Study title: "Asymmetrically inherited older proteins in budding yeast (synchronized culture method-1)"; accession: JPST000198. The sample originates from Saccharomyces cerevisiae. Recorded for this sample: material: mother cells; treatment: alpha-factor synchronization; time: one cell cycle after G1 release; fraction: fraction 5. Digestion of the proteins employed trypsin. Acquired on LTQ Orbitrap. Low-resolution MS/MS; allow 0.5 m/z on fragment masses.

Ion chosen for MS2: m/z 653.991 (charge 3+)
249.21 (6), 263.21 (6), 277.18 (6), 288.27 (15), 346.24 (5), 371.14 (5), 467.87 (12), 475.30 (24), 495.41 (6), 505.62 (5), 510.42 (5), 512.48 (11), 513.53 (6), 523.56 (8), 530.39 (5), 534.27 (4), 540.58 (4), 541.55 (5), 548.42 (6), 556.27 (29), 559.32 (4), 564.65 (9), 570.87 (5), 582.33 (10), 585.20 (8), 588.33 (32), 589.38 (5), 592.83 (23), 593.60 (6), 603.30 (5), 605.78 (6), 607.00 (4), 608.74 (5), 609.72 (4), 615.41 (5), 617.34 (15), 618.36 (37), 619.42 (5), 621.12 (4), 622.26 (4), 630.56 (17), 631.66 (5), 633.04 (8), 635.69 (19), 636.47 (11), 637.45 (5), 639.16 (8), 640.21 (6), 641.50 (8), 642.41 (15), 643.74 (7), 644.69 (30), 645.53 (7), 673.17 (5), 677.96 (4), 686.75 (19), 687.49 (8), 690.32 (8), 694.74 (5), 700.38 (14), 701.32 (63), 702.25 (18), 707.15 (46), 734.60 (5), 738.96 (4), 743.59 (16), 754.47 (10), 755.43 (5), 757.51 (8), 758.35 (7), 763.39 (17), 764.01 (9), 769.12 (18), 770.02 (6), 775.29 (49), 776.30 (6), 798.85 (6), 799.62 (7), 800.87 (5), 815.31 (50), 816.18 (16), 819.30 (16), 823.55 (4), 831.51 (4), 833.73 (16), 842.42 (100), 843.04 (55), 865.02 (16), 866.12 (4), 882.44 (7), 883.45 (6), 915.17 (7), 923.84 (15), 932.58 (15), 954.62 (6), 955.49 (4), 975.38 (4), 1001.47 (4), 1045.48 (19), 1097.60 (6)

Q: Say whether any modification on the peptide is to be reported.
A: Reportable modification: yes; carbamidomethylation on C10.

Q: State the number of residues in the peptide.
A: Residue count: 17.

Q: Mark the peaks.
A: y4 = 475.30, y5 = 588.33, y6 = 701.32, y9 2+ = 564.65, y10 2+ = 592.83, y12 2+ = 707.15, y13 2+ = 763.39, y15 2+ = 842.42, y16 2+ = 923.84, b2 = 277.18, b5 = 548.42, b11 2+ = 630.56, b12 2+ = 686.75, b13 2+ = 743.59, b15 2+ = 865.02, y13-H2O 2+ = 754.47, a2 = 249.21, y5 iso1 = 589.38, y6 iso1 = 702.25

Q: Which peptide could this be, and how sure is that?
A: IYSALIDGHC(cam)EILENGR
ID confidence: 0.99

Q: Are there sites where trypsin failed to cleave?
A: None present.

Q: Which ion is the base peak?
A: The ion observed at m/z 842.42 is y15 2+. It represents the last 15 residues (SALIDGHCEILENGR), charge 2+.

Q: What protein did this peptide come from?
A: 1,3-beta-glucan synthase component GSC2 (GSC2, P40989), residues 1066 to 1082.

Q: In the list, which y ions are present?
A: y4, y5, y6, y9, y10, y12, y13, y15 and y16.